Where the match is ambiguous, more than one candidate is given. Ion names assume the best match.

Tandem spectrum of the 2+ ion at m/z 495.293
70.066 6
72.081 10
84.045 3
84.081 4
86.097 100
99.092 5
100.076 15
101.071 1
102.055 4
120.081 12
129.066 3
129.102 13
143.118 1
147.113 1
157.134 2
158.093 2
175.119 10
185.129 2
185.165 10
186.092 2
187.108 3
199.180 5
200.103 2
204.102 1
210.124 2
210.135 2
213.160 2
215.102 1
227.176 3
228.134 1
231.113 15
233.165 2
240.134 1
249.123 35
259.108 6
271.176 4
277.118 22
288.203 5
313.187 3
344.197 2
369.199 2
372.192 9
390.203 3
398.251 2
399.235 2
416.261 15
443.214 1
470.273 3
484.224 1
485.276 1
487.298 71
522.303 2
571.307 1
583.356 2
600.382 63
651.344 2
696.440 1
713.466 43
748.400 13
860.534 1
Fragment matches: 175.12 (y1), 288.20 (y2), 416.26 (y3), 487.30 (y4), 600.38 (y5), 713.47 (y6), 860.53 (y7), 277.12 (b2), 390.20 (b3), 158.09 (y1-NH3), 271.18 (y2-NH3), 398.25 (y3-H2O), 399.24 (y3-NH3), 470.27 (y4-NH3), 583.36 (y5-NH3), 696.44 (y6-NH3), 259.11 (b2-H2O), 372.19 (b3-H2O), 485.28 (b4-H2O), 102.06 (a1), 249.12 (a2), 157.13 (internal-LA-CO), 185.13 (internal-LA), 199.18 (internal-LL-CO), 200.10 (internal-AQ), 227.18 (internal-LL), 313.19 (internal-LAQ), 84.05 (imm. E-H2O), 86.10 (imm. L/I), 101.07 (imm. Q), 120.08 (imm. F)
Best candidate: EFLLAQLR
Probability correct: 99%
PTMs: none; Chemical formula: C46H76N12O12; Monoisotopic mass: 988.5706 Da; Source protein: Putative transcriptional regulator PadR-like family protein (NCAV_1504, A0A2K5ASP8); Location: 145-152; Species: Candidatus Nitrosocaldus; Precursor neutral mass: 988.571 Da

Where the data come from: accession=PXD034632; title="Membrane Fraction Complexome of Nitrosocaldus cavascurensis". Sample origin: Candidatus Nitrosocaldus cavascurensis. Sample conditions: material: cell membrane fraction; medium: freshwater medium with 1 mM ammonium chloride and 1 mM pyruvate; setting: bioreactor batch culture at 68 °C, pH 7.0; extract: n-dodecyl-beta-D-maltoside solubilized membrane proteins, blue-native PAGE gel bands. For digestion, trypsin was used. Acquisition was done on Q Exactive HF. Where isotope peaks gave a fragment's charge, it was converted to its singly charged m/z.